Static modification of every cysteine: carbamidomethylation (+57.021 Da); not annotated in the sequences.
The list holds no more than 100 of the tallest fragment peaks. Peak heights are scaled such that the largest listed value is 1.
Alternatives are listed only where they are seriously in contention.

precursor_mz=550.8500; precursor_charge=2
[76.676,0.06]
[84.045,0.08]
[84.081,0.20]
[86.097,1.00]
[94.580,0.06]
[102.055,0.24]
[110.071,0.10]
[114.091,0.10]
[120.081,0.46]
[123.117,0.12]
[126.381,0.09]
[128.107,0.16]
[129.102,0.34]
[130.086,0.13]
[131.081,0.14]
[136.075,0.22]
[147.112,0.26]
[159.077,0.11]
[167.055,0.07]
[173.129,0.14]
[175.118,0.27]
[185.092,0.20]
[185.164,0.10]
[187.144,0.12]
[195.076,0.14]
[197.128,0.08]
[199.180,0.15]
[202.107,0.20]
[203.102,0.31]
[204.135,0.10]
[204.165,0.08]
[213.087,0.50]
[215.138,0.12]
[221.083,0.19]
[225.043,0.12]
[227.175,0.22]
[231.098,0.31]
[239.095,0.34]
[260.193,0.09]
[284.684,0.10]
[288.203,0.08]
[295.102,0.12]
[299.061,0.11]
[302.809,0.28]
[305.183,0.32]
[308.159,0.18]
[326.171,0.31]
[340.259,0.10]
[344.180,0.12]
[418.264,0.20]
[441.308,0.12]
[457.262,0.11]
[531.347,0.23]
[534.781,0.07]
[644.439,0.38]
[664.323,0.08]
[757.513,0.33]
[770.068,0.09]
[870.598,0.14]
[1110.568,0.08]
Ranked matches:
1) (ac)-STLLLLLTGK (85%)
PTMs: acetylation on the N-terminus
Calculated monoisotopic mass: 1099.6853 Da
Precursor mass error: +0.2 ppm
Intensity explained: 59%
Bond coverage: 8 of 9
Protein's organism: Mus musculus
Precursor neutral mass: 1099.685 Da
Residues the ladder does not order: S1-T2
Fragment matches:
147.112: y1
204.135: y2
305.183: y3
418.264: y4
531.347: y5
644.439: y6
757.513: y7
870.598: y8
231.098: b2
344.180: b3
457.262: b4
129.102: y1-18
130.086: y1-17
213.087: b2-18
326.171: b3-18
102.055: a1
203.102: a2
131.081: int. TG-28
159.077: int. TG
187.144: int. TL-28
197.128: int. TL-18
199.180: int. LL-28
215.138: int. TL
227.175: int. LL
340.259: int. LLL
441.308: int. TLLL
84.081: K-17 immonium
86.097: L/I immonium

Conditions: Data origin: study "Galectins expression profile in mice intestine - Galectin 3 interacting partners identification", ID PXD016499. Source species: Mus musculus. The proteins had been digested by trypsin. The method of fragmentation was HCD.